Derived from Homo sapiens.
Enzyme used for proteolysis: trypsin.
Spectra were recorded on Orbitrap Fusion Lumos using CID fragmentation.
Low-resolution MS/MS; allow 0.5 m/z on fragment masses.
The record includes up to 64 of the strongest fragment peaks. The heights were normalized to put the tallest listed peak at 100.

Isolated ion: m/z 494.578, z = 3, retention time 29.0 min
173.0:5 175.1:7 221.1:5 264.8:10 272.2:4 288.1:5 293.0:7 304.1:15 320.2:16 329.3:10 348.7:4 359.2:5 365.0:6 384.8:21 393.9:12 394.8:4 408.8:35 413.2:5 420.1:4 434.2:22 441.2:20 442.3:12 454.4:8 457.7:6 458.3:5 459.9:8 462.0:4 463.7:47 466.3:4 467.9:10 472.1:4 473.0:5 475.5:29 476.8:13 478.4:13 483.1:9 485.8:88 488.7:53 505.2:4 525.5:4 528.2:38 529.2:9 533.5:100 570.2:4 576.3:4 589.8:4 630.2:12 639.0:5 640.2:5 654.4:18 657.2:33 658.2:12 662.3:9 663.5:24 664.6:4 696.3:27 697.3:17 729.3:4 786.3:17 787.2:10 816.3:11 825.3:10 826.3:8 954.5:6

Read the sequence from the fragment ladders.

The neutral mass is 1480.712 Da for the 3+ precursor at m/z 494.578.

y ions read from the C-terminal end; the starting point is water plus a proton (19.018):
y1 175.1: +156.1 = R
y2 304.1: +129.0 = E
y3 441.2: +137.1 = H
y4 528.2: +87.0 = S
y5 657.2: +129.0 = E
y6 786.3: +129.1 = E
From the last y ion to the intact peptide (MH+): 695.4 = a gap, not read here

With a proton (1.007) as the starting point, the b ladder from the N-terminus reads:
b1 434.2: +433.2 = E with the terminal +304.21
b2 533.5: +99.3 = V
b3 696.3: +162.8 = Y
b4 825.3: +129.0 = E
b5 954.5: +129.2 = E

The match is the peptide [TMTpro]-EVYEESHER. Its calculated mass is 1480.712 Da.

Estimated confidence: 0.99
Fragment ions:
- y1, 175.1
- y3++, 221.1
- y4++, 264.8
- y2, 304.1
- y5-H2O++, 320.2
- y5++, 329.3
- y6-H2O++, 384.8
- y6++, 393.9
- b4++, 413.2
- b1, 434.2
- y3, 441.2
- y7-H2O++, 466.3
- y7++, 475.5
- precursor-H2O+++, 488.7
- a2, 505.2
- y4, 528.2
- y4 iso1, 529.2
- b2, 533.5
- b7++, 589.8
- y5-NH3, 640.2
- b8++, 654.4
- y5, 657.2
- y5 iso1, 658.2
- b3, 696.3
- y6, 786.3
- y6 iso1, 787.2
- b4, 825.3
- b5, 954.5